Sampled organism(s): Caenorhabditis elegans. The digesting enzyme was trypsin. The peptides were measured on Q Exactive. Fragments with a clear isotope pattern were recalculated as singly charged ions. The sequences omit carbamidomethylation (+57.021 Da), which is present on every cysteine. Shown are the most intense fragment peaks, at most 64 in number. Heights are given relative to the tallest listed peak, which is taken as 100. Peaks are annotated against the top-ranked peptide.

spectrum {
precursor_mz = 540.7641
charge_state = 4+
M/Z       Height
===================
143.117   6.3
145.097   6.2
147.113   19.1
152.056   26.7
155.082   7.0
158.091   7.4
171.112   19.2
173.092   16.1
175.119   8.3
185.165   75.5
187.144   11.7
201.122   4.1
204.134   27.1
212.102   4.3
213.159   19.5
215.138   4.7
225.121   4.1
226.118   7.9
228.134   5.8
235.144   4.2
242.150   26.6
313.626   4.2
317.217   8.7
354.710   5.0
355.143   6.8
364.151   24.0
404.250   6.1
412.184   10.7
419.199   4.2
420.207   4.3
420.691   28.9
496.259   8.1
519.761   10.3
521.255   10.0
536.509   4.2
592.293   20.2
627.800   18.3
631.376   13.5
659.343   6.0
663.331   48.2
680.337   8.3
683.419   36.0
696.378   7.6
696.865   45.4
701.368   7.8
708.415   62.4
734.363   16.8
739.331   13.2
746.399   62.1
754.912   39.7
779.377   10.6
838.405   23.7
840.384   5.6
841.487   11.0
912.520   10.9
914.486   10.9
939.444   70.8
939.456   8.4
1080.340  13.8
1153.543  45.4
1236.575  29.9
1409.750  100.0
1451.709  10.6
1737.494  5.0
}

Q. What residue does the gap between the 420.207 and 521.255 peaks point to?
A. The difference is 101.048, which corresponds to threonine (T), residue mass 101.048.

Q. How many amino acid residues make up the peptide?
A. Residue count: 21.

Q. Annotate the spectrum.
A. y1 = 147.113, b5^2+ = 313.626, b6-H2O^2+ = 355.143, b6^2+ = 364.151, b7-NH3^2+ = 412.184, y4 = 420.207, b7^2+ = 420.691, b9^2+ = 519.761, y5 = 521.255, prec-NH3^4+ = 536.509, y6 = 592.293, b11^2+ = 627.800, y7 = 663.331, y8 = 734.363, b7 = 840.384, b8 = 939.444, b10 = 1153.543, b11-H2O = 1236.575

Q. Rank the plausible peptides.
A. GRCHDTLVVDTATAAATSGEK (confidence 0.98)